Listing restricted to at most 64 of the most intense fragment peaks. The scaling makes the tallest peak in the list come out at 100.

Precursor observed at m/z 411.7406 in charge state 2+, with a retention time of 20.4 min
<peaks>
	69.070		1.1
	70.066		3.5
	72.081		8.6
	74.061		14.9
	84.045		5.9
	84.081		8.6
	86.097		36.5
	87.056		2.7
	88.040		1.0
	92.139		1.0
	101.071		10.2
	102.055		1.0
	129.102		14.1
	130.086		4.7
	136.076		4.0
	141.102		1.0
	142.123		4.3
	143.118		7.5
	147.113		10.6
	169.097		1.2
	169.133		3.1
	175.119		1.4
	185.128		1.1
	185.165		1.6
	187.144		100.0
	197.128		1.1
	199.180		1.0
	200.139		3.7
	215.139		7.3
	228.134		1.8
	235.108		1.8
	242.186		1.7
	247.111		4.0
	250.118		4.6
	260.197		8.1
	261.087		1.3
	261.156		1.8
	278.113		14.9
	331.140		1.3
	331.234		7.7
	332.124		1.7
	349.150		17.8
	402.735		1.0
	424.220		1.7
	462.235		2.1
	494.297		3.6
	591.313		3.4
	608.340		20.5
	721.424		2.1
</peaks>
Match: TINYALK
P(correct): 0.99
Modifications: none | Elemental formula: C38H63N9O11 | Monoisotopic mass: 821.4647 Da | Precursor mass error: +2.4 ppm | Backbone bonds with an ion: 6 of 6 | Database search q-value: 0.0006 | From protein: 3-oxoacyl-[acyl-carrier-protein] synthase 2 (fabF, B5Y774) | Position in protein: 381-387 | Neutral mass: 821.467 Da | Residues the ladder does not order: none
Peak identities: 74.06 [a_1] | 84.08 [K-NH3 immonium] | 86.10 [L/I immonium] | 87.06 [N immonium] | 129.10 [y_1-H2O] | 130.09 [y_1-NH3] | 136.08 [Y immonium] | 147.11 [y_1] | 185.13 [internal AL] | 187.14 [a_2] | 197.13 [b_2-H2O] | 200.14 [internal IN-CO] | 215.14 [b_2] | 228.13 [internal IN] | 235.11 [internal YA] | 242.19 [y_2-H2O] | 250.12 [internal NY-CO] | 260.20 [y_2] | 278.11 [internal NY] | 331.23 [y_3] | 349.15 [internal NYA] | 402.74 [precursor-H2O++] | 462.24 [internal INYA] | 494.30 [y_4] | 591.31 [y_5-NH3] | 608.34 [y_5] | 721.42 [y_6]

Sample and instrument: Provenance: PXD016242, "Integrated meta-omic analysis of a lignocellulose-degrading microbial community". Sample conditions: organism: SEM1b microbial consortium (Ruminiclostridium thermocellum, Coprothermobacter proteolyticus, Methanothermobacter thermautotrophicus and others); material: cells from culture; medium: spruce cellulose medium; time: 23 h. Proteins were proteolysed with trypsin. Fragmentation by HCD; spectra measured on Q Exactive.